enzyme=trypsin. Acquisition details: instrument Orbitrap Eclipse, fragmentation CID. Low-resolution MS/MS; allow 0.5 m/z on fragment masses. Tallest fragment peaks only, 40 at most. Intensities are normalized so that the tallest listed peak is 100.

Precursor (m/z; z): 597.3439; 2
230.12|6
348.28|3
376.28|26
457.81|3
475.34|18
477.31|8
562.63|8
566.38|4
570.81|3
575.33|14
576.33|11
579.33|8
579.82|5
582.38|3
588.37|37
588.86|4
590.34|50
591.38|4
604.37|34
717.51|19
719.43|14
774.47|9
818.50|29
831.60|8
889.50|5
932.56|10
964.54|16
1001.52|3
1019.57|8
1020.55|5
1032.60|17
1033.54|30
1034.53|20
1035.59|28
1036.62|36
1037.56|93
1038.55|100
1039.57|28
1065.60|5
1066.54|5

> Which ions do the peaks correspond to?
y5 = 477.31, y6 = 590.34, y7 = 719.43, y8 = 818.50, b1 = 376.28, b2 = 475.34, b3 = 604.37, b4 = 717.51, b5 = 774.47, b6 = 831.60, b7 = 932.56, b8 = 1019.57, y5-H2O²⁺ = 230.12, b8-H2O = 1001.52, a1 = 348.28, prec-H2O²⁺ = 588.37, y6 M+1 = 591.38, b8 M+1 = 1020.55

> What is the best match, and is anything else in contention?
#1 (tmtpro)-AVEIGGTSR (prob. 99%)

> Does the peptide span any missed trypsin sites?
It has none.

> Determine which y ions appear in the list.
y5, y6, y7 and y8.

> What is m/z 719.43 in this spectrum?
The annotation at m/z 719.43 is y7, which stands for the last 7 residues (EIGGTSR), charge 1+.